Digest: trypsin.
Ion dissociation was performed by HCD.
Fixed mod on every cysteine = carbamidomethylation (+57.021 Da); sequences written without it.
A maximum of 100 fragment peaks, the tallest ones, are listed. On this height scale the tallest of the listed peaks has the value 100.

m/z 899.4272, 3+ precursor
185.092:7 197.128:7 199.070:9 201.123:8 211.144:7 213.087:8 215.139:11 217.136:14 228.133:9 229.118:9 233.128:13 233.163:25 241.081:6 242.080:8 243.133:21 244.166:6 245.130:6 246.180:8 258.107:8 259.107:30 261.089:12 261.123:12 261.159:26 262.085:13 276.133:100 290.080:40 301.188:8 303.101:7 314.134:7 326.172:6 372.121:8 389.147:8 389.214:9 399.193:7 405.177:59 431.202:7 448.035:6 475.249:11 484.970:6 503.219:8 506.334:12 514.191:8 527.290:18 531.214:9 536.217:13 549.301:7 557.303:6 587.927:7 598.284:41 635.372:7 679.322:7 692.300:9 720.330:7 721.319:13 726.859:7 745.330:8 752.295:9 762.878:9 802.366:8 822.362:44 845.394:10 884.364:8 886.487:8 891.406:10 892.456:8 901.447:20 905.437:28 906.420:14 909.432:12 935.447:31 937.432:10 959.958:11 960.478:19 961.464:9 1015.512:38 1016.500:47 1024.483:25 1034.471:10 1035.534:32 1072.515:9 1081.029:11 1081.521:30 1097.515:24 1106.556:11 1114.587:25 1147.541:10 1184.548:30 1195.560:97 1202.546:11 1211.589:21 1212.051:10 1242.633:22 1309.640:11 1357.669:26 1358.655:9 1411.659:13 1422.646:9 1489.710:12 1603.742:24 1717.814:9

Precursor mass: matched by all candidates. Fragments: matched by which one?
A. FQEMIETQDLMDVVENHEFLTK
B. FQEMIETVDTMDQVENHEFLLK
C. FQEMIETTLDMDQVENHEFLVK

Choice C, FQEMIETTLDMDQVENHEFLVK. The counts of b and y ions that match are 7 for A, 7 for B and 17 for C.

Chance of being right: 0.99
Marked peaks: b2 at 276.133; b3 at 405.177; y8 at 1015.512; b2-NH3 at 259.107; y11 at 1357.669; y17++ at 1024.483; y9 at 1114.587; y13 at 1603.742; y10 at 1242.633; b4 at 536.217; y15++ at 909.432; y4 at 506.334; y16++ at 959.958; y20-NH3++ at 1202.546; y18++ at 1081.029; y18-NH3++ at 1072.515; int. QEM at 389.147; int. EMIE at 503.219; y2 at 246.180; y13++ at 802.366; y7 at 886.487; y5 at 635.372